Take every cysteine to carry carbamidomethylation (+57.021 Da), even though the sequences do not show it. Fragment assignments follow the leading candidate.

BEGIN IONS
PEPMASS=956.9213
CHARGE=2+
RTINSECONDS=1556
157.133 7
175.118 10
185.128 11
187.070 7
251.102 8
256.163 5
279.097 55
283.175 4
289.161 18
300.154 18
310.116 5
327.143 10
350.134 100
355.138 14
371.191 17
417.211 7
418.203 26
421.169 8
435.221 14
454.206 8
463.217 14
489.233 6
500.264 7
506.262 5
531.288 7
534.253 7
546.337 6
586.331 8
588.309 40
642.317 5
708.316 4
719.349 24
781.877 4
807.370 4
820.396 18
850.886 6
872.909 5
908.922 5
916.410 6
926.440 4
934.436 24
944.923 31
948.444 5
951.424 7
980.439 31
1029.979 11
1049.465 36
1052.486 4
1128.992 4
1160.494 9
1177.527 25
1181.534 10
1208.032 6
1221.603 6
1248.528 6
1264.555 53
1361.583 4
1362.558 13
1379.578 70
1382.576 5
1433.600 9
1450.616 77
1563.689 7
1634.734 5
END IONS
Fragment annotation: 157.133 is int(AL-CO), 175.118 is y1, 185.128 is int(AL), 187.070 is int(DA), 251.102 is a2, 256.163 is int(ALA), 279.097 is b2, 289.161 is y2, 300.154 is int(DAL), 350.134 is b3, 371.191 is int(DALA), 418.203 is y3, 435.221 is a4, 463.217 is b4, 506.262 is a5, 531.288 is y4, 534.253 is b5, 588.309 is y5, 719.349 is y6, 820.396 is y7, 934.436 is y8, 1049.465 is y9, 1160.494 is y10-NH3, 1177.527 is y10, 1264.555 is y11, 1362.558 is y12-NH3, 1379.578 is y12, 1433.600 is y13-NH3, 1450.616 is y13, 1563.689 is y14, 1634.734 is y15
Peptide call: YDALADSQDNTMGLENR (0.99)
Mods: none
Formula: C77H121N23O32S
Share of listed intensity explained: 74%
Backbone bonds with an ion: 15 of 16
Precursor neutral mass: 1911.828 Da
Order taken from the database: Y1-D2

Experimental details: The biological source of the sample is Nicotiana benthamiana. Agroinfiltrated leaves; biotin-labelled proteins enriched on streptavidin beads, or GFP-fusions immunoprecipitated with anti-GFP nanobody beads; on-bead or S-trap trypsin digestion; C18 nanoLC, Q Exactive Plus positive mode, top-10 DDA. Conditions of this sample: material: leaf; treatment: vehicle (DMSO). Proteins were subjected to digestion with trypsin. Dissociation method: HCD.